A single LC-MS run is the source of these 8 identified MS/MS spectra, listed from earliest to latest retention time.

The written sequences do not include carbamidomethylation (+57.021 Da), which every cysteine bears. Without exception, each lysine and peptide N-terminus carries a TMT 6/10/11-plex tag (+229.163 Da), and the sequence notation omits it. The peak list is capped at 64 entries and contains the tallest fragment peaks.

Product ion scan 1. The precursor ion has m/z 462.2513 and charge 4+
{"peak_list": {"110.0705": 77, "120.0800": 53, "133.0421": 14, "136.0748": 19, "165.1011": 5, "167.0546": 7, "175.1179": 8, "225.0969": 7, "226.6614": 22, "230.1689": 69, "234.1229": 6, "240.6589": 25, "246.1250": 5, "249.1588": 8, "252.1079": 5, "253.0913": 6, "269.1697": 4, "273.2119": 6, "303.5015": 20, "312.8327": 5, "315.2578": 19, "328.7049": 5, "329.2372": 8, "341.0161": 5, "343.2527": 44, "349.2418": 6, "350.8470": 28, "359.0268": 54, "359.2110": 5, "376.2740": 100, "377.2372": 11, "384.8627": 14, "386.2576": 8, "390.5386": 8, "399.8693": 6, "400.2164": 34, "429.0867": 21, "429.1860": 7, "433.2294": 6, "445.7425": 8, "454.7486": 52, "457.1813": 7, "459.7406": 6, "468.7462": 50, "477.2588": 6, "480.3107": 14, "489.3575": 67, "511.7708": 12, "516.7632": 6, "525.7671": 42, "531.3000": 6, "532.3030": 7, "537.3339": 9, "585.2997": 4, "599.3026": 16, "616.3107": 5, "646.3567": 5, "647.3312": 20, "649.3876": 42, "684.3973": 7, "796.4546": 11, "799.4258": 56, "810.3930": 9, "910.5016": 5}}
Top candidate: IHGFDHNFCLK, confident, 99%
Elemental formula: C79[13C]8H130N20[15N]2O20S
Calculated monoisotopic mass: 1844.9762 Da
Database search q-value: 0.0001
What each peak is: immonium H 110.07 | immonium F 120.08 | immonium C(cam) 133.04 | DH-CO internal 225.10 | tag ion 230.17 | b2++ 240.66 | HN internal 252.11 | DH internal 253.09 | b3++ 269.17 | b6+++ 312.83 | a1 315.26 | b1 343.25 | b7+++ 350.85 | y1 376.27 | b8+++ 399.87 | b5++ 400.22 | HGFD internal 457.18 | b6-H2O++ 459.74 | b6++ 468.75 | b2 480.31 | y2 489.36 | b7-H2O++ 516.76 | b7++ 525.77 | b3 537.33 | b8++ 599.30 | y3 649.39 | b4 684.40 | y4 796.45 | b5 799.43 | y5 910.50

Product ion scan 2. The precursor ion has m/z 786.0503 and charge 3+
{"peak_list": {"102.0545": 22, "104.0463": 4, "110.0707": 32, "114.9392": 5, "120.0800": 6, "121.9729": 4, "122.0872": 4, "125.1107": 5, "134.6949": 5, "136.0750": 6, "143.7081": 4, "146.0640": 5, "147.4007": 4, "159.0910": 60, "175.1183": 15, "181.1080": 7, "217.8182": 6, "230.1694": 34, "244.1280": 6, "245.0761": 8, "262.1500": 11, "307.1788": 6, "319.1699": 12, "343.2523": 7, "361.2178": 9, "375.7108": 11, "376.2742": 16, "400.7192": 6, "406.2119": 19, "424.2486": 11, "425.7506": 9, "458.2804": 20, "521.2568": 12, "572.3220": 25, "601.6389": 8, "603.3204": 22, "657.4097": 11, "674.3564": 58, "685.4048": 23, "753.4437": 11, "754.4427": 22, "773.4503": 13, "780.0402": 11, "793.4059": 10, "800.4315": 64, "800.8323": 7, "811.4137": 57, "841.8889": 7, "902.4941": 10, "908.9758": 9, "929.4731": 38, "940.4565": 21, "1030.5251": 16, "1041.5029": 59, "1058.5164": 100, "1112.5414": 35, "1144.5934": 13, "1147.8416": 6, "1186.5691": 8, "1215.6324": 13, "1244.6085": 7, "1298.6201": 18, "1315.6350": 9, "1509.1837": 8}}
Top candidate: LDNLDEEWATEHANQVSR, confident, 99%
Elemental formula: C97[13C]4H155N28[15N]O36
Calculated monoisotopic mass: 2355.1294 Da
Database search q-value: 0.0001
What each peak is: immonium E 102.05 | immonium H 110.07 | immonium W 159.09 | y1 175.12 | tag ion 230.17 | DE internal 245.08 | y2 262.15 | b1 343.25 | y3 361.22 | y7++ 406.21 | b2 458.28 | y9++ 521.26 | b3 572.32 | y5 603.32 | a4 657.41 | y6 674.36 | b4 685.40 | precursor-H2O+++ 780.04 | y7-H2O 793.41 | b5 800.43 | y7 811.41 | b12++ 841.89 | b6 929.47 | y8 940.46 | a7 1030.53 | y9 1041.50 | b7 1058.52 | y10 1112.54 | y11 1298.62 | b9 1315.64

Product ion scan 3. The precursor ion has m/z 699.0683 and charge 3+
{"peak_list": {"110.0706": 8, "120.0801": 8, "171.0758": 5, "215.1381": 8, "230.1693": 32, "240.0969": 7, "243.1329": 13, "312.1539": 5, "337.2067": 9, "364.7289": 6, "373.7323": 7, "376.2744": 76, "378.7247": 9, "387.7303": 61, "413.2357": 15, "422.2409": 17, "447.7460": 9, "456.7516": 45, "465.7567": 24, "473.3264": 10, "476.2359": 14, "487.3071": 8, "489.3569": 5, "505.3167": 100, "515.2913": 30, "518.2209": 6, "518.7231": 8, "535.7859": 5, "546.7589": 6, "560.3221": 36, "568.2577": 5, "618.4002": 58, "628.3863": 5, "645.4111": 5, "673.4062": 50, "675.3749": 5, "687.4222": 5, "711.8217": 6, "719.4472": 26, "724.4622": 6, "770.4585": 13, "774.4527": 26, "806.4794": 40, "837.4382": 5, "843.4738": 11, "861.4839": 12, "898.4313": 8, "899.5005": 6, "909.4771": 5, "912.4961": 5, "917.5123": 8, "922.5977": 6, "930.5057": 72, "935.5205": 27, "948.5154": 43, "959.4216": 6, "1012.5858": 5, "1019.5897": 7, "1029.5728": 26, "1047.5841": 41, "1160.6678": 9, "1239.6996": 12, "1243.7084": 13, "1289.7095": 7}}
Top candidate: TTQLTSSVLESTLEK, confident, 99%
Elemental formula: C85[13C]8H161N19[15N]2O32
Calculated monoisotopic mass: 2094.1826 Da
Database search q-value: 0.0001
What each peak is: LT internal 215.14 | tag ion 230.17 | LE internal 243.13 | y1 376.27 | y2-H2O 487.31 | y2 505.32 | b3 560.32 | y3 618.40 | a4 645.41 | b4 673.41 | y4 719.45 | b5 774.45 | y5 806.48 | b6-H2O 843.47 | b6 861.48 | y6-H2O 917.51 | b7-H2O 930.51 | y6 935.52 | b7 948.52 | a8 1019.59 | b8-H2O 1029.57 | b8 1047.58 | b9 1160.67 | b10 1289.71

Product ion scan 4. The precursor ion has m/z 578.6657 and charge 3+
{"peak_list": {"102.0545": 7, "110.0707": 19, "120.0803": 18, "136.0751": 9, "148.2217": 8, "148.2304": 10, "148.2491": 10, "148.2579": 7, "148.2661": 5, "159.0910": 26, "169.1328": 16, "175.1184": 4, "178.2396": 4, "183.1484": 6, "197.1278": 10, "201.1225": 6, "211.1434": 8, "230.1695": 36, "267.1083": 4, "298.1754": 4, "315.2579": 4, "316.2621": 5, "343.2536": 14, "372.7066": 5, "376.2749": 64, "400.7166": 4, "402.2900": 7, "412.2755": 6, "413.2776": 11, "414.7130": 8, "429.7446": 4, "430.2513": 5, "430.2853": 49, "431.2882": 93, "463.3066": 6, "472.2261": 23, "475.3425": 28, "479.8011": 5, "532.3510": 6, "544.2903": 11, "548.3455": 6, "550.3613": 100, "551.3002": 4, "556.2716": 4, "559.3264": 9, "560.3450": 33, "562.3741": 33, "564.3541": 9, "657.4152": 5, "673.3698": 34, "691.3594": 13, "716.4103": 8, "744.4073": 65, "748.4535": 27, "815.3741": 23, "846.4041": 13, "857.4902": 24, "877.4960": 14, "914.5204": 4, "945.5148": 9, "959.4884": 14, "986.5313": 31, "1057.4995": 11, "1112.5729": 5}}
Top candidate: SLENAIEWSVK, confident, 98%
Elemental formula: C73[13C]8H130N16[15N]2O23
Calculated monoisotopic mass: 1732.9765 Da
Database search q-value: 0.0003
What each peak is: immonium E 102.05 | immonium W 159.09 | tag ion 230.17 | y1 376.27 | a2 402.29 | b2-H2O 412.28 | b2 430.29 | y2 475.34 | b3 559.33 | y3 562.37 | b4 673.37 | a5 716.41 | b5 744.41 | y4 748.45 | b6 857.49 | y5 877.50 | b7 986.53

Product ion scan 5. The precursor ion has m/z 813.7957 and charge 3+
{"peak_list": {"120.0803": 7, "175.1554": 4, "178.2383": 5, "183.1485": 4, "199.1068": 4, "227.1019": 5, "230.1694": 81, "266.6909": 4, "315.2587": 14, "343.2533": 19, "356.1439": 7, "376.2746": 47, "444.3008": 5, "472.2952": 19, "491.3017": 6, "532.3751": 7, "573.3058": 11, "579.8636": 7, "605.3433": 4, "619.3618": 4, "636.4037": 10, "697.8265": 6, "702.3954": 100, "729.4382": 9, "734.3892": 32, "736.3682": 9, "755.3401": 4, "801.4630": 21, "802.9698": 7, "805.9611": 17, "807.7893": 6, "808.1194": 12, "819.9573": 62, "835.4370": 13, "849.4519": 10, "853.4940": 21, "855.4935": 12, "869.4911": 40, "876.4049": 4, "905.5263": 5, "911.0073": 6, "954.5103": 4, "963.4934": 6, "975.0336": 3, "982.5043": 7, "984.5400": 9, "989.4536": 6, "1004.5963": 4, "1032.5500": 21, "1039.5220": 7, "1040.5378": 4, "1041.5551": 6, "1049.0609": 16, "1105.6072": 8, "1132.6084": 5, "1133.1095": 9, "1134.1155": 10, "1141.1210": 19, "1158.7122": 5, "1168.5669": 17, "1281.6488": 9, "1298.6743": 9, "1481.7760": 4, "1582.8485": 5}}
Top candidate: IEFDTFGELKVPNDK, confident, 99%
Elemental formula: C104[13C]12H182N21[15N]3O32
Calculated monoisotopic mass: 2438.3666 Da
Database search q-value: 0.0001
What each peak is: immonium F 120.08 | tag ion 230.17 | a1 315.26 | b1 343.25 | y1 376.27 | a2 444.30 | b2 472.30 | y2 491.30 | y6++ 579.86 | y3 605.34 | b3 619.36 | y7++ 636.40 | y4 702.40 | y9++ 729.44 | b4 734.39 | y5 801.46 | y10++ 802.97 | precursor-H2O+++ 807.79 | precursor-NH3+++ 808.12 | b10++ 819.96 | b5 835.44 | y11++ 853.49 | b11++ 869.49 | y12++ 911.01 | a6 954.51 | b13++ 975.03 | b6 982.50 | y13++ 984.54 | b14++ 1032.55 | b7 1039.52 | y14++ 1049.06 | y6 1158.71 | b8 1168.57 | b9 1281.65

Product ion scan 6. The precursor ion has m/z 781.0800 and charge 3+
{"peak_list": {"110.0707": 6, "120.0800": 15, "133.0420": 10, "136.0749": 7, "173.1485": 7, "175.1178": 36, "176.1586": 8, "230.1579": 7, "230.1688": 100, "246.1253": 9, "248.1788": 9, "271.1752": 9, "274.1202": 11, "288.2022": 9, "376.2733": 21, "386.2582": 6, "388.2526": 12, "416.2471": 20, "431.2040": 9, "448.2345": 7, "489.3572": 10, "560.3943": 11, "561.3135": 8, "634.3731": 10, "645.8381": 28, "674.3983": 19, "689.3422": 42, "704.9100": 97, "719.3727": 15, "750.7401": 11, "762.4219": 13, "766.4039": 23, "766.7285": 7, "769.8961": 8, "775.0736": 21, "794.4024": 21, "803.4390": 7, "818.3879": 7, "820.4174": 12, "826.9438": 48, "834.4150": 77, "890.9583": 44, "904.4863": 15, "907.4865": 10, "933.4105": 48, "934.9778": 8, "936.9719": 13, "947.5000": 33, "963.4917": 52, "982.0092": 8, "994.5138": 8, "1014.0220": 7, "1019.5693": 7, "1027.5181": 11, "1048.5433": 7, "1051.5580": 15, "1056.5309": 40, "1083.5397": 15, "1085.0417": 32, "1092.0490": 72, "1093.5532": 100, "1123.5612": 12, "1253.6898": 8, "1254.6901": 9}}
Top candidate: WGTDEDKFTEILCLR, confident, 99%
Elemental formula: C99[13C]8H167N23[15N]2O31S
Calculated monoisotopic mass: 2340.2190 Da
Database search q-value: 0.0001
What each peak is: immonium F 120.08 | immonium C(cam) 133.04 | y1 175.12 | tag ion 230.17 | LC-CO internal 246.13 | y2-NH3 271.18 | LC internal 274.12 | y2 288.20 | a1 388.25 | b1 416.25 | y3-NH3 431.20 | y3 448.23 | y4 561.31 | b7++ 645.84 | y5 674.40 | b4 689.34 | y9++ 704.91 | b8++ 719.37 | y10++ 762.42 | b9++ 769.90 | precursor-H2O+++ 775.07 | y6 803.44 | b5 818.39 | y11++ 826.94 | b10++ 834.42 | b11++ 890.96 | y7 904.49 | b6 933.41 | y13++ 934.98 | b12++ 947.50 | y14++ 963.49 | b13++ 1027.52 | y8 1051.56

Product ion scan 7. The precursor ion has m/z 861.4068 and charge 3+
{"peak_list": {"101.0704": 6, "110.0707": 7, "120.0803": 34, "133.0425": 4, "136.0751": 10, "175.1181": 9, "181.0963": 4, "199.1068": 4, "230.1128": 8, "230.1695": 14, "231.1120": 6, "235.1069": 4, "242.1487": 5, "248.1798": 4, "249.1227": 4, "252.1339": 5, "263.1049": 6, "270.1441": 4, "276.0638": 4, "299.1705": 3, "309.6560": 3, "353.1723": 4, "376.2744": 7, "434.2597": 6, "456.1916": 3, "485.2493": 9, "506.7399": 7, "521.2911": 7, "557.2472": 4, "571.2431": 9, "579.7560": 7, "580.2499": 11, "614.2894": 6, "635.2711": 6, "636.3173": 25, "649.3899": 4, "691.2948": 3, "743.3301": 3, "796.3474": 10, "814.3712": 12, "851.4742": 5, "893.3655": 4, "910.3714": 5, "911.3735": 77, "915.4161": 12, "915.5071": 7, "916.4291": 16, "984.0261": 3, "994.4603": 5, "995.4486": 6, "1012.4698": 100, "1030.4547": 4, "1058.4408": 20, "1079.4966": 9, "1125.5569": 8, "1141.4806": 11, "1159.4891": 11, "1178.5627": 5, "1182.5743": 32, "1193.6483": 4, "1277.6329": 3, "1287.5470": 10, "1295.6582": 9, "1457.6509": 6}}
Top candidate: GFSDCDFTQLGIPTAEEYFR, confident, 99%
Elemental formula: C113[13C]4H169N26[15N]O37S
Calculated monoisotopic mass: 2581.1998 Da
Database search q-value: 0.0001
What each peak is: immonium Q 101.07 | immonium F 120.08 | immonium C(cam) 133.04 | immonium Y 136.08 | y1 175.12 | PT-H2O internal 181.10 | PT internal 199.11 | TQ internal 230.11 | tag ion 230.17 | FT-H2O internal 231.11 | FS internal 235.11 | QL internal 242.15 | FT internal 249.12 | PTA-H2O internal 252.13 | PTA internal 270.14 | DC internal 276.06 | QLG internal 299.17 | b2 434.26 | y3 485.25 | y8++ 506.74 | b3 521.29 | y4 614.29 | b4 636.32 | PTAEEY internal 691.29 | y5 743.33 | b5 796.35 | y6 814.37 | b6-H2O 893.37 | b6 911.37 | y7 915.42 | y8-H2O 994.46 | y8-NH3 995.45 | y8 1012.47 | b7 1058.44 | y9 1125.56 | b8-H2O 1141.48 | b8 1159.49 | y10 1182.57 | b9 1287.55 | y11 1295.66 | b11 1457.65

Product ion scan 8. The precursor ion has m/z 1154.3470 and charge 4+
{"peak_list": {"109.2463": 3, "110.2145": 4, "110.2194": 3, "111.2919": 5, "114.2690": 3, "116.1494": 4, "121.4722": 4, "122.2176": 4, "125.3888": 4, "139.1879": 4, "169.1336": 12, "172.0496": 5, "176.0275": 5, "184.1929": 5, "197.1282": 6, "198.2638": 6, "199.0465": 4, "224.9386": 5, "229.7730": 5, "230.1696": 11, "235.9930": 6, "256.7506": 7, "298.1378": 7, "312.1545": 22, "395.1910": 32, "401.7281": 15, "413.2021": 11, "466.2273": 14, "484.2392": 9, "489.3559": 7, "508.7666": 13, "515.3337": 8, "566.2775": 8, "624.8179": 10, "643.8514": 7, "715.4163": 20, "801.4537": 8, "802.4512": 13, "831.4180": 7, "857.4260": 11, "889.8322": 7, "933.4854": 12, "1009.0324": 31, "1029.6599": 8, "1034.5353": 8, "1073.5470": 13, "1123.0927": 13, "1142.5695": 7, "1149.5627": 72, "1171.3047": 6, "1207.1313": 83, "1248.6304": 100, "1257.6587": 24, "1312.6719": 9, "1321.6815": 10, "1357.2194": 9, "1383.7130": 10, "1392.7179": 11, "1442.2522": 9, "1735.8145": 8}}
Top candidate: GLLSDSMTDVPVDTAVAAQTPAVEGLTEAEEEELRAELAK, probable, 90%
Elemental formula: C192[13C]8H331N47[15N]2O72S
Calculated monoisotopic mass: 4613.3675 Da
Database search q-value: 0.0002
What each peak is: VP-CO internal 169.13 | VP internal 197.13 | tag ion 230.17 | DVP internal 312.15 | TDVP internal 413.20 | PVDTA internal 484.24 | y7++ 515.33 | b5 715.42 | b6 802.45 | b7 933.49 | y16++ 1009.03 | y7 1029.66 | b8 1034.54 | y17++ 1073.55 | y18++ 1123.09 | b9 1149.56 | y20++ 1207.13 | b10 1248.63 | y21++ 1257.66 | y22-H2O++ 1312.67 | y22++ 1321.68 | y23++ 1357.22 | y24-H2O++ 1383.71 | y24++ 1392.72 | y25++ 1442.25

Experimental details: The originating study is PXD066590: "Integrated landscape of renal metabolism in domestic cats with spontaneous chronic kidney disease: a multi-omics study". Organism: Felis catus. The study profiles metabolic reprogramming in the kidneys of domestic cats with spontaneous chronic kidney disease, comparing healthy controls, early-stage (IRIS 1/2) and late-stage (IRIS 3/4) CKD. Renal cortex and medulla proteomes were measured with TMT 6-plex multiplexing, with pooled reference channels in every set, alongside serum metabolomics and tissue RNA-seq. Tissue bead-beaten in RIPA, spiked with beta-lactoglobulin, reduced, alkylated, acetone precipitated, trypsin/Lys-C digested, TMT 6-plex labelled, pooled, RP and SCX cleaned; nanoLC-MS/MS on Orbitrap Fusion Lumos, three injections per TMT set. Experimental condition: material: kidney cortex. The digest was prepared with trypsin. The instrument in this experiment was Orbitrap Fusion Lumos.